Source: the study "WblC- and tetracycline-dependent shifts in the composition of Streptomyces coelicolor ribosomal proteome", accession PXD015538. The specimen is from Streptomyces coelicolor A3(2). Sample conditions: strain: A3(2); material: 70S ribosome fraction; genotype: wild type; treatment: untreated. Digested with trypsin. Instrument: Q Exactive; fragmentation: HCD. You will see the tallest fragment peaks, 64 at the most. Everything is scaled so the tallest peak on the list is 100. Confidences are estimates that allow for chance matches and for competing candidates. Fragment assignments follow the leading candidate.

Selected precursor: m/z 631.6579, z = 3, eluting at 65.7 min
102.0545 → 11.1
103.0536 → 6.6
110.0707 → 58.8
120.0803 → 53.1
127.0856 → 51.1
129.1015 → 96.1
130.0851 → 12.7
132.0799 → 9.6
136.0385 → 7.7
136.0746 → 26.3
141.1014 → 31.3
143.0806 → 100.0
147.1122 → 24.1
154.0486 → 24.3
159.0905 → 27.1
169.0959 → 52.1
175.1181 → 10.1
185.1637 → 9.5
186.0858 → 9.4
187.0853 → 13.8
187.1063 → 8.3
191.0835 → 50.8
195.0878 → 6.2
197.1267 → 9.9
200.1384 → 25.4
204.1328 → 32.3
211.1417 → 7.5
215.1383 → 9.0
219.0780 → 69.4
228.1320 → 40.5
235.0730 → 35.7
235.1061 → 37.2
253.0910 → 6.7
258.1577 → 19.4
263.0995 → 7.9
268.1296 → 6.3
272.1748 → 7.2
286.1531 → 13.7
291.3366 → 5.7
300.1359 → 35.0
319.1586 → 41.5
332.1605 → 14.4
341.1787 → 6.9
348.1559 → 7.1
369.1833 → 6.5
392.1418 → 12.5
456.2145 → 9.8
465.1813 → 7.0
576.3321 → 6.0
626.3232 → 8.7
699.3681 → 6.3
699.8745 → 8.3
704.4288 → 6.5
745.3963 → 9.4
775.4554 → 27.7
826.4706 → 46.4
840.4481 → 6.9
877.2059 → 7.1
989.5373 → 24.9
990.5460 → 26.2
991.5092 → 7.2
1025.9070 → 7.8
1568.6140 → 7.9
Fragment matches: 147.1122 [y1 +K], 204.1328 [y2 +G], 319.1586 [y3 +N(+0.98)], 456.2145 [y4 +H], 626.3232 [y6 +AV], 840.4481 [y8 +TI], 219.0780 [b2 +SM], 332.1605 [b3 +I], 129.1015 [y1-H2O], 130.0851 [y1-NH3], 187.1063 [y2-NH3], 191.0835 [a2], 110.0707 [Imm-H]
First choice: SMIVPAM(+15.99)LGHTIAVHN(+0.98)GK (strong); else SM(+15.99)IVPAMLGHTIAVHN(+0.98)GK (very weak)
These differ only in where the modification sits.
Modified residues: oxidation on M7 and deamidation on N16; Molecular formula: C82H137N23O24S2; Calculated monoisotopic mass: 1891.9648 Da; Matched intensity: 31%; Bond coverage: 8 of 17; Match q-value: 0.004; Source protein: Small ribosomal subunit protein uS19 (rpsS, Q9L0D6); Location: 38-55; Observed mass: 1891.952 Da; Order taken from the database: S1-M2, V4-H10, T11-I12, A13-V14